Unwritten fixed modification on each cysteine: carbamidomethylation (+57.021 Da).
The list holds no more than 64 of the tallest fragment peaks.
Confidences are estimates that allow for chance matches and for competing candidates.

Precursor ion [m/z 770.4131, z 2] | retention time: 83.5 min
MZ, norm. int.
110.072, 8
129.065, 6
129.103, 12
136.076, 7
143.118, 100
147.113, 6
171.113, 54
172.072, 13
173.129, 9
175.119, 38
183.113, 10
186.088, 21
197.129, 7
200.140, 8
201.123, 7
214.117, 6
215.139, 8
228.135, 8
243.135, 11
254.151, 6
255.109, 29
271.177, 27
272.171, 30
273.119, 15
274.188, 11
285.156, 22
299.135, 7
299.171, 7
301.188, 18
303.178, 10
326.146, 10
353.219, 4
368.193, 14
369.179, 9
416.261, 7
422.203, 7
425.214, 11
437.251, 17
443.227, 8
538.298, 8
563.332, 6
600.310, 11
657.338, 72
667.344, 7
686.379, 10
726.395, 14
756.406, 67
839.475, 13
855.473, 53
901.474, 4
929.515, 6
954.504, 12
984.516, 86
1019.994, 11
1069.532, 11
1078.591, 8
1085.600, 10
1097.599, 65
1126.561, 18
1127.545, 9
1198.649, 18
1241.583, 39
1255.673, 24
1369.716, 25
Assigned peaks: 136.076 (Imm-Y); 143.118 (a2); 171.113 (b2); 172.072 (internal NG); 175.119 (y1); 197.129 (internal TL-H2O); 214.117 (internal VN); 215.139 (internal TL); 243.135 (internal LE); 255.109 (internal NGT-H2O); 273.119 (internal NGT); 274.188 (y2); 285.156 (b3); 425.214 (b5-H2O); 437.251 (y3); 443.227 (b5); 538.298 (b6-H2O); 600.310 (y4); 657.338 (y5); 667.344 (b7-H2O); 756.406 (y6); 855.473 (y7); 984.516 (y8); 1097.599 (y9); 1198.649 (y10); 1255.673 (y11); 1369.716 (y12)
Peptide call: AVNGTLEVVGYYVR [99%]
Mods: none; Molecular formula: C70H110N18O21; Monoisotopic mass: 1538.8093 Da; Precursor mass error: +1.5 ppm; Cleavages seen: 12 of 13; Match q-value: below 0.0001; Organism: Paracoccus denitrificans; Measured neutral mass: 1538.812 Da

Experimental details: The analysed material came from Paracoccus denitrificans PD1222. Recorded for this sample: strain: PD1222; material: cells; time: mid-exponential phase; extract: SDS lysate, tryptic peptides (SP3). Protease for the digest: trypsin. These spectra were measured on Q Exactive.